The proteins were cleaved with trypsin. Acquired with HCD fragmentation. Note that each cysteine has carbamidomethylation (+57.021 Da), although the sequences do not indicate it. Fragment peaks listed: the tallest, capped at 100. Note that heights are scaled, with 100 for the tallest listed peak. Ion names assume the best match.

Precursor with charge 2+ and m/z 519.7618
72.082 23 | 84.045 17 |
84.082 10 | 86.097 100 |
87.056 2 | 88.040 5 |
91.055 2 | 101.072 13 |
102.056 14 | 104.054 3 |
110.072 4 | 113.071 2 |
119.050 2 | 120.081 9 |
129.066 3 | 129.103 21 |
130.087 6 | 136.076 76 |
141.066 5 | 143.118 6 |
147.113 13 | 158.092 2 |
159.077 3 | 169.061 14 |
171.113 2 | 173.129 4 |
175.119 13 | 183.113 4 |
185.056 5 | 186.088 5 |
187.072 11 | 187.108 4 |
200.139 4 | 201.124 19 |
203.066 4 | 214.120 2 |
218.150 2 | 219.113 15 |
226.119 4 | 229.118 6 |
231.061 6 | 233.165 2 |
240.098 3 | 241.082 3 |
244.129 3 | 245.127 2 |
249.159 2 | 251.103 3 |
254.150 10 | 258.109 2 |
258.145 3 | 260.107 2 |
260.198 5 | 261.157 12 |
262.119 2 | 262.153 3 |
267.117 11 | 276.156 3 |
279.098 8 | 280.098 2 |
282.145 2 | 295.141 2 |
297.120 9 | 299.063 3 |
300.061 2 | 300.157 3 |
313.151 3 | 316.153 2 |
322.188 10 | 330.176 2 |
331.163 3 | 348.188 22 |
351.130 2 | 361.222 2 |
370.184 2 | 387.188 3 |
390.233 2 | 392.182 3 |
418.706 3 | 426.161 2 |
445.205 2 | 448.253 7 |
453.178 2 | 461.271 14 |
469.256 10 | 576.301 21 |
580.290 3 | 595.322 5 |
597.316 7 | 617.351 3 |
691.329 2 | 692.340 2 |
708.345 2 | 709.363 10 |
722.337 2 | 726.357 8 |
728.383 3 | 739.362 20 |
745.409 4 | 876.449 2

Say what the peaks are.
86.097 (imm. L/I); 136.076 (imm. Y); 348.188 (y3); 576.301 (y5); 129.103 (y1-H2O); 739.362 (y6); 201.124 (int IS); 84.045 (imm. E-H2O); 102.056 (a1); 169.061 (b2-H2O); 461.271 (y4); 147.113 (y1); 261.157 (y2); 187.072 (b2); 84.082 (imm. K-NH3); 279.098 (int YD); 143.118 (int GI-CO); 229.118 (int DI); 130.087 (y1-NH3); 88.040 (imm. D); 183.113 (int IS-H2O); 173.129 (int IS-CO); 251.103 (int YD-CO); 244.129 (y2-NH3); 392.182 (int IYD); 159.077 (a2); 331.163 (y3-NH3); 300.157 (b3); 171.113 (int GI); 282.145 (b3-H2O); 87.056 (imm. N); 316.153 (int DIS); 370.184 (y6 2+); 330.176 (y3-H2O); 445.205 (b4-H2O); 722.337 (y6-NH3); 691.329 (b6)

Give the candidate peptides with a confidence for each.
- EGIYDISNK [99%]
Further peaks fit a co-eluting peptide: DDVNFSVSR, 2+, precursor 519.75. Ions: 175.119 (y1); 231.061 (b2); 262.153 (y2); 361.222 (y3); 448.253 (y4); 595.322 (y5); 709.363 (y6)